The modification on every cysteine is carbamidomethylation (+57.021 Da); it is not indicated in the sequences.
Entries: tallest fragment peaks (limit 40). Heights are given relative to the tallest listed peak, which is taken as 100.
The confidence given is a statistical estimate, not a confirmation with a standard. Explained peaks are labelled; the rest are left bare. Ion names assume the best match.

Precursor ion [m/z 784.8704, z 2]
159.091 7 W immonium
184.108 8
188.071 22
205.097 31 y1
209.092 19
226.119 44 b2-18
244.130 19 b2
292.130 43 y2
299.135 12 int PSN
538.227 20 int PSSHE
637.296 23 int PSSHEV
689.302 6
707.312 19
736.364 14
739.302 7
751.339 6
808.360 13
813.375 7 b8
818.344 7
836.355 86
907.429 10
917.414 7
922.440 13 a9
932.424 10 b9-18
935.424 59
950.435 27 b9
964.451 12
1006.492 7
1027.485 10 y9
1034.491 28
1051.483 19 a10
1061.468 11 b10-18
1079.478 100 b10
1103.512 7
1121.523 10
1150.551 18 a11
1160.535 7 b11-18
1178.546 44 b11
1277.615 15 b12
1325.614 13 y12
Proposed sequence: DKPSNPSSHEVVSW [0.99]
Modified residues: none | Molecular formula: C68H101N19O24 | Monoisotopic mass: 1567.7267 Da | Backbone bonds with an ion: 8 of 13 | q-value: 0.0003 | Protein: Putative H/ACA ribonucleoprotein complex subunit 4 (dkc-1, O17919) | Position in protein: 83-96 | Organism: Caenorhabditis elegans | Order taken from the database: D1-K2, P3-N5, P6-S8

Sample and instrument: Source organism: Caenorhabditis elegans. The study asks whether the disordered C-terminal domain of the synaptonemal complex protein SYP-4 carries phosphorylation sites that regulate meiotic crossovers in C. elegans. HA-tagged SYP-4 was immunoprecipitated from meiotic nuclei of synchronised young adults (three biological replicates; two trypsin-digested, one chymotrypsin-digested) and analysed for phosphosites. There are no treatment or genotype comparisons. Recorded for this sample: strain: syp-4::ha(ie29); gfp::cosa-1(meIs8); genotype: HA-tagged SYP-4, GFP-tagged COSA-1; material: meiotic nuclei from germline; time: young adult (48 hours after L1); medium: peptone-enriched nematode growth medium with E. coli OP50; treatment: bait: anti-HA antibody (SYP-4::HA); extract: anti-HA immunoprecipitation, in-gel digestion. For digestion, chymotrypsin was used.